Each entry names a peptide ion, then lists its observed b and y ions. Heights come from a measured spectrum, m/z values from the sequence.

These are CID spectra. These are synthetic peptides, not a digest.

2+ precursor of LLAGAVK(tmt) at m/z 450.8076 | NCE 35
674.440   73 (y5)
603.403   29 (y4)
546.381   10 (y3)
525.340   65 (b6)
475.344   87 (y2)
426.271   64 (b5)
394.266   20 (y6 2+)
376.276   100 (y1)
355.234   8 (b4)
337.724   29 (y5 2+)
302.205   4 (y4 2+)
298.213   15 (b3)
227.175   41 (b2)

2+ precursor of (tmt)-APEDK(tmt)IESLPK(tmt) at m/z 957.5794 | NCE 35
1613.951   15 (y10)
1441.830   32 (b9)
1387.856   4 (y8)
1328.746   11 (b8)
1272.829   40 (y7)
1241.714   18 (b7)
1112.672   8 (b6)
999.588   8 (b5)
915.571   8 (y6)
807.479   100 (y10 2+)
802.487   11 (y5)
769.945   3 (b10 2+)
721.419   8 (b9 2+)
694.432   10 (y8 2+)
673.445   20 (y4)
664.877   6 (b8 2+)
642.330   46 (b4)
636.918   61 (y7 2+)
621.361   6 (b7 2+)
586.413   5 (y3)
556.839   1 (b6 2+)
527.303   5 (b3)
473.328   66 (y2)
376.276   7 (y1)
301.207   7 (b1)

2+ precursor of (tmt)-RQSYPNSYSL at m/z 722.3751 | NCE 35
1225.616   7 (b8)
1062.553   6 (b7)
975.521   6 (b6)
861.478   3 (b5)
843.388   5 (y7)
764.425   32 (b4)
680.325   28 (y6)
656.828   100 (b9 2+)
613.312   59 (b8 2+)
601.362   8 (b3)
583.272   5 (y5)
531.780   44 (b7 2+)
514.330   7 (b2)
488.264   16 (b6 2+)
469.229   1 (y4)
431.243   3 (b5 2+)
386.271   4 (b1)
382.197   3 (y3)
219.134   2 (y2)

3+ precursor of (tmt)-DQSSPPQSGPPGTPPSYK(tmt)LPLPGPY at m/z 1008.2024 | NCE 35
1557.888   18 (y12)
1465.712   18 (b13)
1460.835   2 (y11)
1372.737   3 (b23 2+)
1364.664   1 (b12)
1295.699   100 (b21 2+)
1276.750   1 (y9)
1232.160   1 (y22 2+)
1190.631   30 (b19 2+)
1188.644   17 (y21 2+)
1134.089   5 (b18 2+)
1113.687   19 (y8)
1056.516   8 (b8)
1027.562   3 (y18 2+)
984.046   9 (y17 2+)
969.484   6 (b7)
955.535   13 (y16 2+)
907.008   2 (y15 2+)
858.482   3 (y14 2+)
829.971   2 (y13 2+)
779.448   71 (y12 2+)
756.429   5 (y7)
730.921   1 (y11 2+)
647.320   12 (b4)
643.345   7 (y6)
560.288   2 (b3)
557.347   1 (y8 2+)
433.208   17 (y4)
345.197   1 (b1)

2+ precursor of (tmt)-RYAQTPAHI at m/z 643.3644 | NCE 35
1017.568   15 (b7)
900.457   2 (y8)
849.478   10 (b5)
748.430   6 (b4)
737.394   2 (y7)
620.372   12 (b3)
577.817   100 (b8 2+)
549.335   6 (b2)
538.298   4 (y5)
509.288   10 (b7 2+)
437.251   9 (y4)
425.243   6 (b5 2+)
386.271   3 (b1)
374.719   2 (b4 2+)
340.198   4 (y3)
269.653   2 (y5 2+)
269.161   7 (y2)

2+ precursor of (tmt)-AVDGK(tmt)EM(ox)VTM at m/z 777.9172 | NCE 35
1254.627   4 (y9)
1155.559   8 (y8)
1058.625   2 (b6)
1040.532   67 (y7)
929.582   2 (b5)
703.392   30 (b9 2+)
652.868   35 (b8 2+)
627.817   1 (y9 2+)
603.334   17 (b7 2+)
572.324   2 (b4)
529.816   18 (b6 2+)
515.303   100 (b3)
465.295   5 (b5 2+)
400.276   9 (b2)
301.207   8 (b1)

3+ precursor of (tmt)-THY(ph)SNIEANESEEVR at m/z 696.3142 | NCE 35
1289.597   1 (y11)
1225.545   3 (b8)
1175.554   5 (y10)
1154.508   4 (b7)
1062.470   50 (y9)
1025.465   8 (b6)
956.912   22 (b14 2+)
933.427   78 (y8)
912.381   10 (b5)
907.378   87 (b13 2+)
878.862   1 (y14 2+)
862.390   48 (y7)
842.856   15 (b12 2+)
810.333   2 (y13 2+)
798.339   5 (b4)
778.335   11 (b11 2+)
748.347   29 (y6)
734.819   47 (b10 2+)
711.306   2 (b3)
670.298   81 (b9 2+)
645.302   11 (y11 2+)
619.305   62 (y5)
613.276   81 (b8 2+)
588.281   7 (y10 2+)
577.758   100 (b7 2+)
532.273   18 (y4)
531.739   6 (y9 2+)
513.236   58 (b6 2+)
468.277   6 (b2)
467.217   2 (y8 2+)
456.694   25 (b5 2+)
403.230   10 (y3)
399.673   4 (b4 2+)
331.218   10 (b1)
310.156   1 (y5 2+)
274.187   33 (y2)

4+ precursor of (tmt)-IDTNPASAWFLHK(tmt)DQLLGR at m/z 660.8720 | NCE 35
1332.679   1 (b10)
1185.610   1 (b9)
999.531   12 (b8)
984.555   7 (y15 2+)
936.028   8 (y14 2+)
928.494   3 (b7)
900.510   100 (y13 2+)
856.994   27 (y12 2+)
841.462   4 (b6)
822.790   16 (b18 3+)
821.475   48 (y11 2+)
803.783   5 (b17 3+)
791.914   2 (b12 2+)
766.745   4 (y18 3+)
728.435   56 (y10 2+)
701.394   8 (y6)
685.707   9 (b14 3+)
673.372   59 (b4)
654.901   10 (y9 2+)
647.365   12 (b13 3+)
600.675   15 (y13 3+)
598.359   43 (y8 2+)
586.367   11 (y5)
571.665   6 (y12 3+)
559.329   5 (b3)
547.986   11 (y11 3+)
529.830   13 (y7 2+)
485.959   6 (y10 3+)
458.281   7 (b2)
436.936   3 (y9 3+)
399.242   3 (y8 3+)
345.224   1 (y3)
343.254   2 (b1)

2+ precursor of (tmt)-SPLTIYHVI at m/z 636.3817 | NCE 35
1041.593   2 (b7)
904.534   29 (b6)
741.471   11 (b5)
628.387   2 (b4)
570.834   100 (b8 2+)
531.293   3 (y4)
521.300   94 (b7 2+)
478.284   1 (y8 2+)
368.229   3 (y3)